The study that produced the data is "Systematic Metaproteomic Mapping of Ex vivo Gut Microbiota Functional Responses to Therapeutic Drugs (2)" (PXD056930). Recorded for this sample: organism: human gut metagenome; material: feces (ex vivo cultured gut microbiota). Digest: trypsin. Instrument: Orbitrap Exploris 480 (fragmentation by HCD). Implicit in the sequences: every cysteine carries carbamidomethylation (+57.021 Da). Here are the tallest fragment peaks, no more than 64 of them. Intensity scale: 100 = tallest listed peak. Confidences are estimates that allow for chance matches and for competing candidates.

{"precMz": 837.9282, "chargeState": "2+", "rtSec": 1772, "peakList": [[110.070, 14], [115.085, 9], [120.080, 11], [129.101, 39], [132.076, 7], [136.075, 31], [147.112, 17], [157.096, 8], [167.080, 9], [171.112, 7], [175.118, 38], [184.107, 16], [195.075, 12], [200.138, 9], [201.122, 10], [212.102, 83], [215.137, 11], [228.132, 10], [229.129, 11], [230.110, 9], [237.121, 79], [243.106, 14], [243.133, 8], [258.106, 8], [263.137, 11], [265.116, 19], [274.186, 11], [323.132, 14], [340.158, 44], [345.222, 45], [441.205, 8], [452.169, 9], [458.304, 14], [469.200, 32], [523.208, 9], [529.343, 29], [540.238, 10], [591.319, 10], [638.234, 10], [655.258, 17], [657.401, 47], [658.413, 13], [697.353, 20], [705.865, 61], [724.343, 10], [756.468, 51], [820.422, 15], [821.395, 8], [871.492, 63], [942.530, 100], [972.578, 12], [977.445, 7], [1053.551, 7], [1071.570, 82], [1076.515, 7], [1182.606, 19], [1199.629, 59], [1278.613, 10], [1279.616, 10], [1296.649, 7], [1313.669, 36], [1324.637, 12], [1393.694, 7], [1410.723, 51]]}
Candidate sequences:
1. TYPNQEADVQAIAVR, 99%
Modified residues: none
Formula: C72H115N21O25
Precursor error: +2.7 ppm
Matched intensity: 76%
Order not fixed by the main ion series: T1-Y2
Peak annotations: 136.075: Y immonium, 171.112: AV internal, 175.118: y(1), 184.107: PN-CO internal, 200.138: VQ-CO internal, 212.102: PN internal, 228.132: VQ internal, 230.110: QE-CO internal, 237.121: a(2), 243.106: NQ internal, 258.106: QE internal, 265.116: b(2), 274.186: y(2), 340.158: PNQ internal, 345.222: y(3), 458.304: y(4), 469.200: PNQE internal, 529.343: y(5), 540.238: PNQEA internal, 591.319: y(11)-H2O^2, 657.401: y(6), 697.353: y(13)-NH3^2, 705.865: y(13)^2, 756.468: y(7), 871.492: y(8), 942.530: y(9), 1071.570: y(10), 1182.606: y(11)-NH3, 1199.629: y(11), 1296.649: y(12)-NH3, 1313.669: y(12), 1393.694: y(13)-NH3, 1410.723: y(13)